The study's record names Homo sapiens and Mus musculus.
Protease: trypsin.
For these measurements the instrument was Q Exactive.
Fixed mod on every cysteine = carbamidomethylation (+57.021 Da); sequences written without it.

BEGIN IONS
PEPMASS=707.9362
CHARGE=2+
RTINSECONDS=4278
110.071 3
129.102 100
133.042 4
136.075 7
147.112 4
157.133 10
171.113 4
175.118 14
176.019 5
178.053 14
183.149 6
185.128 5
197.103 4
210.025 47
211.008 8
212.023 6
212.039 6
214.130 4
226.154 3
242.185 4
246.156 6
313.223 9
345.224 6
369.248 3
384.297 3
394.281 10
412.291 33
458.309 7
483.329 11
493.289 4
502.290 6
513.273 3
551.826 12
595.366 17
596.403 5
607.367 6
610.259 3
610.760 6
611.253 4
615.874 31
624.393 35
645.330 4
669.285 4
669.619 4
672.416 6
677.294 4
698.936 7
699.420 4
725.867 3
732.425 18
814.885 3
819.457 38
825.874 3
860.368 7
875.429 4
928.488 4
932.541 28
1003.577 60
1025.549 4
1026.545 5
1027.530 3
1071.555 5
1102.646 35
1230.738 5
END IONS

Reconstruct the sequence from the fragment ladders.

The precursor m/z of 707.9362 at charge 2+ translates to a neutral mass of 1413.858 Da.

y series from the C-terminal end, starting value H2O + H+ (19.018):
y1 175.118: +156.100 = R
y2 246.156: +71.038 = A
y3 345.224: +99.068 = V
y4 458.309: +113.085 = L/I
y5 595.366: +137.057 = H
y6 732.425: +137.059 = H
y7 819.457: +87.032 = S
y8 932.541: +113.084 = L/I
y9 1003.577: +71.036 = A
y10 1102.646: +99.069 = V
y11 1230.738: +128.092 = K
From the last y ion to the intact peptide (MH+): 184.13 = possibly A + L/I

b series (read from the N-terminus; start 1.007, a proton):
b2 185.128: +184.121 = possibly A + L/I
b3 313.223: +128.095 = K
b4 412.291: +99.068 = V
b5 483.329: +71.038 = A

Sequence with mass gaps: <gap 184.121>KVALSHHLVAR. Read L as L or I.

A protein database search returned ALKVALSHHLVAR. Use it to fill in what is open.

AL weighs 184.121, for the gap of 184.121.
Whole peptide: calculated 1413.857 Da, measured 1413.858.

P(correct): 99%
Labelled peaks: imm. H 110.07; a(2)+ 157.13; internal VA 171.11; y(1)+ 175.12; b(2)+ 185.13; internal LK 242.19; y(2)+ 246.16; b(3)+ 313.22; y(3)+ 345.22; a(4)+ 384.30; b(4)-H2O+ 394.28; b(4)+ 412.29; y(4)+ 458.31; b(5)+ 483.33; y(9)-H2O++ 493.29; y(9)++ 502.29; y(10)++ 551.83; y(5)+ 595.37; y(11)++ 615.87; y(12)++ 672.42; parent-H2O++ 698.94; parent-NH3++ 699.42; y(6)+ 732.43; y(7)+ 819.46; y(8)+ 932.54; y(9)+ 1003.58; y(10)+ 1102.65; y(11)+ 1230.74